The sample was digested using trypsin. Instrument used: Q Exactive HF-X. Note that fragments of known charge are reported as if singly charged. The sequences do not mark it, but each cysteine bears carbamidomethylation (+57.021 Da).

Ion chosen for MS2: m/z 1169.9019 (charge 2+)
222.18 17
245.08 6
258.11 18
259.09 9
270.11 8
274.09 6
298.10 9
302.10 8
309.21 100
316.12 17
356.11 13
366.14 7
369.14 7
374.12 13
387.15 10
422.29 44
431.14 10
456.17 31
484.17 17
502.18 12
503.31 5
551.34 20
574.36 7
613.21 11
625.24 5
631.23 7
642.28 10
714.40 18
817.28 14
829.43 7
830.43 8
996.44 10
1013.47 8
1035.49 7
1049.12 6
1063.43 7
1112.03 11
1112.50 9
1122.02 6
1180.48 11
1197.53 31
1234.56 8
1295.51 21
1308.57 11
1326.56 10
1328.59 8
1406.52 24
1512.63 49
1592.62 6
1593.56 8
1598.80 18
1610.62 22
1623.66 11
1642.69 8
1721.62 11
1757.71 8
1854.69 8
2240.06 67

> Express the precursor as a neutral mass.
2337.789 Da, obtained as 2 × (m/z − 1.00728).

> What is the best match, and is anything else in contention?
1. AGEEDEGEEDS[Phospho]DS[Phospho]DYEISAK[Label:2H(4)], probability 99%

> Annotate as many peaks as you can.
{"y3": 309.21, "y4": 422.29, "y14-98": 1610.62, "y11-98": 1295.51, "y5": 551.34, "y6": 714.40, "b3": 258.11, "internal GEE": 316.12, "y2": 222.18, "b5-18": 484.17, "b8": 817.28, "internal EED-18": 356.11, "internal EED": 374.12, "b5": 502.18, "y10-98": 1180.48, "b6-18": 613.21, "y8": 996.44, "b4": 387.15, "internal GEED": 431.14, "internal GEE-18": 298.10, "internal EE": 259.09, "y9-98": 1013.47, "y16-98": 1854.69, "internal DEG": 302.10, "b4-18": 369.14, "b6": 631.23, "y7": 829.43, "internal ED": 245.08}

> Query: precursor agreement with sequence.
m/z calculated: 1169.9009. Resulting error: +0.8 ppm.

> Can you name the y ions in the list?
y2, y3, y4, y5, y6, y7 and y8.